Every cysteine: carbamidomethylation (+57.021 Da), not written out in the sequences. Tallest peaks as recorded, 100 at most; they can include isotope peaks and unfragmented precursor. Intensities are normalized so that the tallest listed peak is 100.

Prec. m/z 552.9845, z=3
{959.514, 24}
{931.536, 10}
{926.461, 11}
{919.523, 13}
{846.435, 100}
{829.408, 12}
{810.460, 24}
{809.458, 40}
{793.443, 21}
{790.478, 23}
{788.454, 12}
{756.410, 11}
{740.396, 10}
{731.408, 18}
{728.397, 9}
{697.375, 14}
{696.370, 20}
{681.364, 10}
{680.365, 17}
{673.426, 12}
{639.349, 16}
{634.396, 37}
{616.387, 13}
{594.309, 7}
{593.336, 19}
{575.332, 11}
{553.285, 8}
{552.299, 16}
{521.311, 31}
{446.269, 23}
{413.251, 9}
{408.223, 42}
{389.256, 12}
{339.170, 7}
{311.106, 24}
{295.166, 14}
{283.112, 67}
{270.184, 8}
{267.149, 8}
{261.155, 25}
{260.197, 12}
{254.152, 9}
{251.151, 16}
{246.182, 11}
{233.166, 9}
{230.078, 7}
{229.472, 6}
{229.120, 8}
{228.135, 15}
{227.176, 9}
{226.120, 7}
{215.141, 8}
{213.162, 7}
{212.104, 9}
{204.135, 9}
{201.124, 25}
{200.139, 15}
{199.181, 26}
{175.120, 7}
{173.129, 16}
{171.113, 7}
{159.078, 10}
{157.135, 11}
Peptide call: ALLHSAYLDNITVVK
Match confidence: 0.99
Not ruled out: n/a
PTMs: none | Matched intensity: 15% | Residues whose order the peaks leave open: H4-A6, N10-T12, V14-K15
Marked peaks: 157.14 = a2, 173.13 = y3^2+, 215.14 = y4-NH3^2+, 246.18 = y2, 575.33 = b6-H2O, 593.34 = b6, 673.43 = y6, 680.37 = y12^2+, 728.40 = y13-NH3^2+, 756.41 = b7, 788.45 = y7, 793.44 = y14^2+
Apparently also in the isolation window: GEKPNLTEGVIIFGGK/3 at m/z 553.64, with 204.14 = y2, 261.16 = y3, 408.22 = y4, 521.31 = y5, 634.40 = y6, 639.35 = b6, 740.40 = b7, 919.52 = y9, 926.46 = b9

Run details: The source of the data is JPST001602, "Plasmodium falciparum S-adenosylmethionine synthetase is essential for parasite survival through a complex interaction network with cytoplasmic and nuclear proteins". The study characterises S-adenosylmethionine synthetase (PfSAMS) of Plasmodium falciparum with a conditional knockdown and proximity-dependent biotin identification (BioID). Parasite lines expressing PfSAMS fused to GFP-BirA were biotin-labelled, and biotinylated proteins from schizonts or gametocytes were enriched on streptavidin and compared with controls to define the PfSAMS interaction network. Conditions of this sample: organism: Plasmodium falciparum; strain: NF54; extract: streptavidin pull-down of biotinylated proteins; method: nanoLC-MS/MS Orbitrap Exploris 480 DDA positive mode. The peptides result from digestion with trypsin. Fragmentation method: HCD.